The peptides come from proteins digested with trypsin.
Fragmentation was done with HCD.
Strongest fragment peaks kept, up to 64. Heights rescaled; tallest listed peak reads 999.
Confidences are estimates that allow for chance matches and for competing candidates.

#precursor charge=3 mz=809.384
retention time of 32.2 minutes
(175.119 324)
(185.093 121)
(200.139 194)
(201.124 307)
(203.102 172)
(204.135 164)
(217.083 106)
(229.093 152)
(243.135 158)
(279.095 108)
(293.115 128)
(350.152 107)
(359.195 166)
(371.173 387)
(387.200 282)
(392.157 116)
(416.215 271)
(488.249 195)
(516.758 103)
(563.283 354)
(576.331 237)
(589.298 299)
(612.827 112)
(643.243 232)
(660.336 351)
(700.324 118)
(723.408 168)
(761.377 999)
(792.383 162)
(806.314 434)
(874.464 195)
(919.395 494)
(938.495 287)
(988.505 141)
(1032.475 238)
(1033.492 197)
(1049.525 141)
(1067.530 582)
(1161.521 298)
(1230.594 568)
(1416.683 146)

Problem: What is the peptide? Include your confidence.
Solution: NEHFDYIIEYNNLTATTPDR [very strong, 99%]

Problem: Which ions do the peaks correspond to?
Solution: 175.119 y_1 | 387.200 y_3 | 488.249 y_4 | 589.298 y_5 | 660.336 y_6 | 761.377 y_7 | 874.464 y_8 | 988.505 y_9 | 643.243 b_5 | 806.314 b_6 | 919.395 b_7 | 1032.475 b_8 | 1161.521 b_9 | 185.093 internal TT-H2O | 203.102 internal TT | 229.093 internal NN | 243.135 internal IE | 293.115 internal EY | 392.157 internal YNN

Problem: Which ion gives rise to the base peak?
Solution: m/z 761.377: y_7, the last 7 residues (TATTPDR), charge 1+.

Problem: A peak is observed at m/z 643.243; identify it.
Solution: mz=643.243; ion=b_5; description=the first 5 residues (NEHFD), charge 1+